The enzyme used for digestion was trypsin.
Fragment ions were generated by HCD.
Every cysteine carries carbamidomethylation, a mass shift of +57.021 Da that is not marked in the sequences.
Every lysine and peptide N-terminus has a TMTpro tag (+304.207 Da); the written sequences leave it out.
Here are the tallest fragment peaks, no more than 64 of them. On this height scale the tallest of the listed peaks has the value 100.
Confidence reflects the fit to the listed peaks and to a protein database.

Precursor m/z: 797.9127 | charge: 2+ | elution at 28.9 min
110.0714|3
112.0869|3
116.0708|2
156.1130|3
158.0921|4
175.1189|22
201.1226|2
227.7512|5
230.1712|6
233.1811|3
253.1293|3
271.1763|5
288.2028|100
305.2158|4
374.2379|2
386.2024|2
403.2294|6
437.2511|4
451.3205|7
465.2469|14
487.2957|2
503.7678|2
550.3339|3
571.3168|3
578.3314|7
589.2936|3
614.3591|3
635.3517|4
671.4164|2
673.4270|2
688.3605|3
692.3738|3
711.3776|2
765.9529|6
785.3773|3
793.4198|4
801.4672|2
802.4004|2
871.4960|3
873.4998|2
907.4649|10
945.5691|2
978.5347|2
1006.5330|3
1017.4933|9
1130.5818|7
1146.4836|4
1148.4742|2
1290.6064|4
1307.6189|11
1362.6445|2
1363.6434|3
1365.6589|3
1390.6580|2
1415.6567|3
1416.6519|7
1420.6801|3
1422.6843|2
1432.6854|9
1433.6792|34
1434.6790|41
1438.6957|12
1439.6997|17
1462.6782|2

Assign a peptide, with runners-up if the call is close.
CIGGTNVGEDIR
Confidence in the match: secure, 99%

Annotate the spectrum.
112.0869 [imm. R-NH3], 158.0921 [y1-NH3+], 175.1189 [y1+], 271.1763 [y2-NH3+], 288.2028 [y2+], 305.2158 [whole tag], 386.2024 [y3-NH3+], 403.2294 [y3+], 437.2511 [a1+], 465.2469 [b1+], 550.3339 [a2+], 578.3314 [b2+], 589.2936 [y5+], 635.3517 [b3+], 688.3605 [y6+], 692.3738 [b4+], 785.3773 [y7-NH3+], 793.4198 [b5+], 802.4004 [y7+], 907.4649 [b6+], 978.5347 [a7+], 1006.5330 [b7+], 1017.4933 [y10+], 1130.5818 [y11+], 1290.6064 [b10-NH3+], 1307.6189 [b10+]

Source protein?
Eukaryotic initiation factor 4A-III (EIF4A3, P38919), residues 140 to 151.

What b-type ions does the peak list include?
b1, b2, b3, b4, b5, b6, b7 and b10.

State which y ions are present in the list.
y1, y2, y3, y5, y6, y7, y10 and y11.

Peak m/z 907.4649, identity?
The signal at m/z 907.4649 is annotated b6+: the first 6 residues (CIGGTN), charge 1+.